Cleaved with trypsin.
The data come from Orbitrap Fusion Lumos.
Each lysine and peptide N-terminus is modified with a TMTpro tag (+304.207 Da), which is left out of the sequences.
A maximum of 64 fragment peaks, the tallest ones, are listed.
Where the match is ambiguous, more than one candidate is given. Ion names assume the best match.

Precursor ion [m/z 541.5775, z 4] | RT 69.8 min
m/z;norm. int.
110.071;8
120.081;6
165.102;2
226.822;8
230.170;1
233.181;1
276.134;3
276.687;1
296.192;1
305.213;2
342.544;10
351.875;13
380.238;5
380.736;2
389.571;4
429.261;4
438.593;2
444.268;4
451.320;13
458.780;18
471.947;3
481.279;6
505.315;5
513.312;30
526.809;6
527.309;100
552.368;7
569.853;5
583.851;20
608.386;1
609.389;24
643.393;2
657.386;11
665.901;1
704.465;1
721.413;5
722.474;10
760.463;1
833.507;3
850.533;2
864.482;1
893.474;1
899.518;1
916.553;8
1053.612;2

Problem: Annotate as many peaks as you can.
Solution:
m/z 451.320: y1 +K
m/z 552.368: y2 +T
m/z 276.687: y2(2+)
m/z 609.389: y3 +G
m/z 722.474: y4 +L
m/z 850.533: y5 +Q
m/z 760.463: b4
m/z 380.736: b4(2+)
m/z 916.553: b6 +VG
m/z 458.780: b6(2+)
m/z 1053.612: b7 +H
m/z 527.309: b7(2+)
m/z 351.875: b7(3+)
m/z 583.851: b8(2+) +I
m/z 389.571: b8(3+)
m/z 657.386: b9(2+) +F
m/z 438.593: b9(3+)
m/z 721.413: b10(2+) +Q
m/z 481.279: b10(3+)
m/z 296.192: y3-H2O(2+)
m/z 704.465: y4-H2O
m/z 833.507: y5-NH3
m/z 276.134: int. FQ
m/z 110.071: H immonium
m/z 120.081: F immonium
m/z 305.213: cleaved tag

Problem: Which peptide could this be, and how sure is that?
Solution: RGIEVGHIFQLGTK [99%]

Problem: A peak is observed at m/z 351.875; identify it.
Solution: The peak at m/z 351.875 is assigned to b7(3+), which represents the first 7 residues (RGIEVGH), charge 3+.

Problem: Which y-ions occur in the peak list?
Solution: y1, y2, y3, y4 and y5.